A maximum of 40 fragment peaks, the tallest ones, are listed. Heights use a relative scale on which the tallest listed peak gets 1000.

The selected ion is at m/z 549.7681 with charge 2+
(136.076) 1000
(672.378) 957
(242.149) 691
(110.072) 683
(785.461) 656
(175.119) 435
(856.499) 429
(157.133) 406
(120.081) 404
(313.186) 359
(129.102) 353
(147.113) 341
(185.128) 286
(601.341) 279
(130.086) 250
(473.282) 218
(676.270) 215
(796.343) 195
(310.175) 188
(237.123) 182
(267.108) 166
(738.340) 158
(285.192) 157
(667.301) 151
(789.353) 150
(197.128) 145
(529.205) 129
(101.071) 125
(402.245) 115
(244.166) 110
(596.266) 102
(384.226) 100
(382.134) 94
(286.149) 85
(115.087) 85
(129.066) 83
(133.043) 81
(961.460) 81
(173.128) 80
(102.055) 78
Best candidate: HEDFFLYK, probability 0.99
Mods: none
Molecular formula: C54H71N11O14
Explained intensity: 38%
Backbone bonds with an ion: 7 of 7
Cleavage: one end was not made by the enzyme
Fragment assignments:
Imm-E: 102.055
Imm-H: 110.072
Imm-F: 120.081
y1-H2O: 129.102
y1-NH3: 130.086
Imm-Y: 136.076
y1: 147.113
b2: 267.108
y2: 310.175
b3: 382.134
b4: 529.205
b5: 676.270
b6: 789.353
y7: 961.460

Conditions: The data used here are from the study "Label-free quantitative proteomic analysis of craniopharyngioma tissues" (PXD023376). The sample originates from Homo sapiens. Experimental condition: material: tumor tissue; clinical group: papillary craniopharyngioma. Digestion protease: trypsin. Mass spectrometer Q Exactive Plus, fragmentation HCD.